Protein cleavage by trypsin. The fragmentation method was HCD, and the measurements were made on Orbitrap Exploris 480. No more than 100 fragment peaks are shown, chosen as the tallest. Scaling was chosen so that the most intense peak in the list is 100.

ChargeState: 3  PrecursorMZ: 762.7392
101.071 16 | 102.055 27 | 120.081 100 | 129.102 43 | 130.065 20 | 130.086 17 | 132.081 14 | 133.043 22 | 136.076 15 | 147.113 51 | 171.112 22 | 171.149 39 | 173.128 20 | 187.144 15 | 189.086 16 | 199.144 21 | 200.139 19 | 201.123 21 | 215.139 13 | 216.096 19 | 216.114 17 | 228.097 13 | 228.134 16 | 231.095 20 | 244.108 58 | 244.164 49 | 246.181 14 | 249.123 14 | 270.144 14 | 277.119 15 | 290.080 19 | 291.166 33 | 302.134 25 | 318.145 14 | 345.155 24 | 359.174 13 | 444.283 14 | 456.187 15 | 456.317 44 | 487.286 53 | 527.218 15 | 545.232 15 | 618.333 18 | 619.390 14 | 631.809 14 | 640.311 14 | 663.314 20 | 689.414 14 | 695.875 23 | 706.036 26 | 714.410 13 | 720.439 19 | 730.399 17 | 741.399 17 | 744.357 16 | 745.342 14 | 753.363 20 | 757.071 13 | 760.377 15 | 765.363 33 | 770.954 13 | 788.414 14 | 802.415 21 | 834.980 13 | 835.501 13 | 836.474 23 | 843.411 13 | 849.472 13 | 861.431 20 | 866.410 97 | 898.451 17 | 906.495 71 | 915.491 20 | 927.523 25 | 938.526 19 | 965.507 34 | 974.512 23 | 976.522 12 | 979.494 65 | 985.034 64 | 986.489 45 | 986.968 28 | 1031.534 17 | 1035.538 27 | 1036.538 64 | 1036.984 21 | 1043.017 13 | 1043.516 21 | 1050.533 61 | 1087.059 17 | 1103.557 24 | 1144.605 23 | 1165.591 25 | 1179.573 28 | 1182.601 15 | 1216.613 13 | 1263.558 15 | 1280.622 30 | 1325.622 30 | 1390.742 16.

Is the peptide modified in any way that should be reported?
Yes, as follows: oxidation on M3 and deamidation on N4.

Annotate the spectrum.
147.113 y1 +K | 244.164 y2 +P | 444.283 y4 +SL | 788.414 y7 +QTD | 1031.534 y9 +DK | 1144.605 y10 +L | 714.410 y13^2 +ALV | 770.954 y14^2 +I | 834.980 y15^2 +Q | 927.523 y17^2 +GQ | 985.034 y18^2 +N[+0.9840] | 706.036 y19^3 +M[+15.9949] | 1087.059 y20^2 +G | 171.112 b2 +LG | 318.145 b3 +M[+15.9949] | 1043.516 b10 | 129.102 y1-18 | 130.086 y1-17 | 976.522 y18-17^2 | 757.071 parent-17^3 | 101.071 immonium Q

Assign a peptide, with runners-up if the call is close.
LGM[+15.9949]N[+0.9840]GQQIALVLDKQTDSLPK
Chance of being right: 0.98